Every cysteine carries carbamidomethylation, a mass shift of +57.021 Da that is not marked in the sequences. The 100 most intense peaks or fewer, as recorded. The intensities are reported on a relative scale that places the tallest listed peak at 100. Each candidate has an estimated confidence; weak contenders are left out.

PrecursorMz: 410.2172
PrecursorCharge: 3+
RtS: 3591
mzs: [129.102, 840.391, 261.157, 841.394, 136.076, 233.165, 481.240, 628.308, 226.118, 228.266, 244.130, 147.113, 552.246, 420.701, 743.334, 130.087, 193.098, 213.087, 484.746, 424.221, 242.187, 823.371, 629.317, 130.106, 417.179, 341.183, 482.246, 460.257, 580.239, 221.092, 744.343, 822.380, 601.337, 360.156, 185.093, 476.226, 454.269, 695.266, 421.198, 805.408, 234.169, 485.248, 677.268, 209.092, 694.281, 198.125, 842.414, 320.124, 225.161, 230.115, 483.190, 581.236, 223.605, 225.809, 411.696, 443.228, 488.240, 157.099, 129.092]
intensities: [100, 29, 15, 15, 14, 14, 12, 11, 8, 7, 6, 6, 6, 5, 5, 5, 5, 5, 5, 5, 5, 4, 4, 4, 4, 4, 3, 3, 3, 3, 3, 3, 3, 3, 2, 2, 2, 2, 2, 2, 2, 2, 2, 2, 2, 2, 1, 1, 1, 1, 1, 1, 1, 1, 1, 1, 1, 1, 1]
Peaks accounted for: 147.113 y1, 424.221 y3, 481.240 y4, 628.308 y5, 743.334 y6, 840.391 y7, 420.701 y7++, 261.157 b2, 601.337 b5, 805.408 b7, 484.746 b8++, 129.102 y1-H2O, 130.087 y1-NH3, 244.130 y2-NH3, 822.380 y7-H2O, 823.371 y7-NH3, 476.226 b8-NH3++, 233.165 a2, 185.093 PD-CO internal, 193.098 GY-CO internal, 213.087 PD internal, 221.092 GY internal, 242.187 LK internal, 320.124 DFG internal, 341.183 KPD internal, 360.156 PDF internal, 417.179 PDFG internal, 454.269 LKPD internal, 483.190 DFGY internal, 580.239 PDFGY internal, 694.281 PDFGYN internal, 136.076 immonium Y, 130.106 y1-H2O isotope, 234.169 a2 isotope, 482.246 y4 isotope, 485.248 b8++ isotope, 629.317 y5 isotope, 744.343 y6 isotope, 841.394 y7 isotope
ID: FLKPDFGYNK
ID confidence: 99%
Could also be: -
Modifications: none; Theoretical neutral mass: 1227.6288 Da; Intensity explained: 87%; Backbone bonds with an ion: 8 of 9; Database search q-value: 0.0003; Observed mass: 1227.630 Da; Order taken from the database: F1-L2

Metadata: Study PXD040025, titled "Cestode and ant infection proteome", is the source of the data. Organism of origin: Temnothorax nylanderi. Digestion protease: trypsin. Fragmentation: HCD; instrument: Q Exactive HF.